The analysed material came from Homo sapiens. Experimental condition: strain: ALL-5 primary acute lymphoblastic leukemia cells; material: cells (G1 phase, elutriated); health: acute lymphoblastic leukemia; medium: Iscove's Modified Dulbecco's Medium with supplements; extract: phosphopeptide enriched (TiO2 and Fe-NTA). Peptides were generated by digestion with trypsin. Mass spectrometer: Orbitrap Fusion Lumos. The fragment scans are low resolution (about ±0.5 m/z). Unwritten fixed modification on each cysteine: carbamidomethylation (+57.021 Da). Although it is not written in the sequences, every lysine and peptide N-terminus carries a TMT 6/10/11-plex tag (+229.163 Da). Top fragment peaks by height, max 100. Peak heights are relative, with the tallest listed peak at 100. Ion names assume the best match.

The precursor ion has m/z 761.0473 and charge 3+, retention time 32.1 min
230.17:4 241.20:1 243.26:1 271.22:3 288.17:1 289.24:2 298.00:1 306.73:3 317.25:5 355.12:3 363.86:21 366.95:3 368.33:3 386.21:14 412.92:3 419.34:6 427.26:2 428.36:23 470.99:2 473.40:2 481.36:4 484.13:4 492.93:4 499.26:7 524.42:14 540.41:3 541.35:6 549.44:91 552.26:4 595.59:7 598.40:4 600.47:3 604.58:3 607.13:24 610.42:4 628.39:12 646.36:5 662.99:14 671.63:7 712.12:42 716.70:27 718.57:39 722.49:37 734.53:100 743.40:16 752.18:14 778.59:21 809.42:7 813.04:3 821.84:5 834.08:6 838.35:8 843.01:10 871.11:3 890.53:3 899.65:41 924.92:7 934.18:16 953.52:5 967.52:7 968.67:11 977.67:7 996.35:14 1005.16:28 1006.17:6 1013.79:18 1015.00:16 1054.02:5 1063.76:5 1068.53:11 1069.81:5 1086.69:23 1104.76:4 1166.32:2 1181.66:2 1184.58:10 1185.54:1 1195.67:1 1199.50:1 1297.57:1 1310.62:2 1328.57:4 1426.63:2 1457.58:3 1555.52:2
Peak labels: 541.35 y4, 271.22 y4²⁺, 306.73 y5²⁺ +A, 428.36 y7²⁺ +EN, 492.93 y8²⁺ +E, 549.44 y9²⁺ +I, 607.13 y10²⁺ +D, 671.63 y11²⁺ +E, 843.01 y14²⁺ +ETL, 899.65 y15²⁺ +L, 317.25 b1 +S, 484.13 b2 +S[Phospho], 1184.58 b8, 1297.57 b9 +I, 1426.63 b10 +E, 1054.02 b16²⁺, 427.26 y3-NH3, 524.42 y4-NH3, 838.35 y7-NH3, 934.18 y16-H3PO4²⁺, 386.21 b2-H3PO4, 499.26 b3-H3PO4, 628.39 b4-H3PO4, 809.42 b5-H2O, 1086.69 b8-H3PO4, 1199.50 b9-H3PO4, 600.47 b9-H3PO4²⁺, 1328.57 b10-H3PO4, 1457.58 b11-H3PO4, 821.84 b13-H3PO4²⁺, 1005.16 b16-H3PO4²⁺, 363.86 y6²⁺ or b4²⁺, 778.59 y13²⁺ or b11²⁺, 1185.54 b8 isotope
Best match: SS[Phospho]LETLEDIEENAPLRR
How sure: 90%
Also possible: S[Phospho]SLETLEDIEENAPLRR (prob. 5%)
Chemical formula: C90[13C]4H159N25[15N]O37P | Mass error: -0.0 ppm | Protein: CDK5 and ABL1 enzyme substrate 1 (CABLES1, Q8TDN4) | Protein positions: 290-306 | Protein's organism: Homo sapiens | Neutral mass: 2280.120 Da | Order not shown by the fragments: E4-L6, E11-N12, P14-R16